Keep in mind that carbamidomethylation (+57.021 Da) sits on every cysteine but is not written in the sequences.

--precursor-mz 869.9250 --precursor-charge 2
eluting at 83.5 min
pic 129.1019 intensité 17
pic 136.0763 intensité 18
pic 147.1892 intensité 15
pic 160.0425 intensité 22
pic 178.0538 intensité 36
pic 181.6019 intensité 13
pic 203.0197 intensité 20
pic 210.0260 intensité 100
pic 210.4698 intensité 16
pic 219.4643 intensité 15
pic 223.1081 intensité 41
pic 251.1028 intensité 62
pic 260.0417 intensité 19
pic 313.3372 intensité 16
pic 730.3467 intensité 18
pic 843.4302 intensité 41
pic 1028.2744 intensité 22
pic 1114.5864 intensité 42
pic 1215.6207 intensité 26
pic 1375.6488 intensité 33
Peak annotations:
1114.5864  y9
1375.6488  y11 +TC
251.1028  b2 +SY
129.1019  y1-18
223.1081  a2
136.0763  imm(Y)
Peptide call: SYLTCHHRLHTGEK, 60%
Precursor neutral mass: 1737.835 Da

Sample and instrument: Species sampled: Homo sapiens. Experimental condition: strain: Huh7.5; material: hepatoma cells; treatment: transfected with eYFP-ATZ; extract: GFP-Trap pull-down of eYFP-ATZ. Enzymatic digestion was performed using trypsin. Spectra were acquired by HCD fragmentation.